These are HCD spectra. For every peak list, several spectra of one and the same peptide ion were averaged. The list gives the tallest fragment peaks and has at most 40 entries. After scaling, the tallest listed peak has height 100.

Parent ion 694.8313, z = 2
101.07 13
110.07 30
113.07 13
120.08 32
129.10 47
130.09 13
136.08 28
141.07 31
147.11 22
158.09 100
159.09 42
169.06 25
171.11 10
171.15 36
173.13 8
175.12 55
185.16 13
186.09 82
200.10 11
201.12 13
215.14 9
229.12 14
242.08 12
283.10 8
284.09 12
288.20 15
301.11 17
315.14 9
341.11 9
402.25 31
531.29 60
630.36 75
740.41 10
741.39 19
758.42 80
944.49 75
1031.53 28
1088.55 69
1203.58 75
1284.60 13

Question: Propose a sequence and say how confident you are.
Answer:
  NADGSWQVENLR	near certain

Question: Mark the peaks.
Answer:
y1	175.12
y2	288.20
y3	402.25
y4	531.29
y5	630.36
y6	758.42
y7	944.49
y8	1031.53
y9	1088.55
y10	1203.58
b2	186.09
b3	301.11
y6-H2O	740.41
y6-NH3	741.39
b2-NH3	169.06
b3-H2O	283.10
b3-NH3	284.09
b4-NH3	341.11
a2	158.09
internal-VE-CO	201.12
internal-VE	229.12
internal-WQ	315.14
immonium Q	101.07
immonium W	159.09

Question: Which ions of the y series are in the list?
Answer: y1, y2, y3, y4, y5, y6, y7, y8, y9 and y10.